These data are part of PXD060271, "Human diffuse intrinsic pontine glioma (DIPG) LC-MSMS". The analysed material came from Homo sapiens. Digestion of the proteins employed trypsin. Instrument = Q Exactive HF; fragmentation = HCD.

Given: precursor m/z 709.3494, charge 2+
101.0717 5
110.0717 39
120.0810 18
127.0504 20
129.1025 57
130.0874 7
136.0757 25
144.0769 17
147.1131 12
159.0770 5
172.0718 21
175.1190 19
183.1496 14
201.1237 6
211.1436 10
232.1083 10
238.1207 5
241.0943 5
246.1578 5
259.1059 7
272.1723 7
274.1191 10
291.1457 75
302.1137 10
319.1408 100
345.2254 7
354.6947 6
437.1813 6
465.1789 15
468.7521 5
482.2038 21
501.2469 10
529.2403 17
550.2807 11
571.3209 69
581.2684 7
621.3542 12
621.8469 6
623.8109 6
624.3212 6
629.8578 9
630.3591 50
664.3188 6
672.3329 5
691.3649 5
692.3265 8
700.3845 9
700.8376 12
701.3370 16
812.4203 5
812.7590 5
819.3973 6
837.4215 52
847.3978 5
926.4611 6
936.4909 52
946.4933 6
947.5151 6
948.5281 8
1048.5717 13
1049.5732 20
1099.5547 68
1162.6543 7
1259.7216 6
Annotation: 175.1190 -> y1 +R | 246.1578 -> y2 +A | 345.2254 -> y3 +V | 571.3209 -> y5 +PE | 354.6947 -> y6^2 +H | 837.4215 -> y7 +E | 936.4909 -> y8 +V | 468.7521 -> y8^2 | 1099.5547 -> y9 +Y | 550.2807 -> y9^2 | 623.8109 -> y10^2 +F | 172.0718 -> b1 +(cam)-N | 319.1408 -> b2 +F | 482.2038 -> b3 +Y | 581.2684 -> b4 +V | 302.1137 -> b2-NH3 | 465.1789 -> b3-NH3 | 144.0769 -> a1 | 291.1457 -> a2 | 700.8376 -> parent-NH3^2 | 529.2403 -> internal YVEH | 110.0717 -> immonium H | 120.0810 -> immonium F | 136.0757 -> immonium Y | 701.3370 -> parent-NH3^2+i
Peptide call: (cam)-NFYVEHPEVAR, 80%; else something unlisted, 20%
Measured neutral mass: 1416.684 Da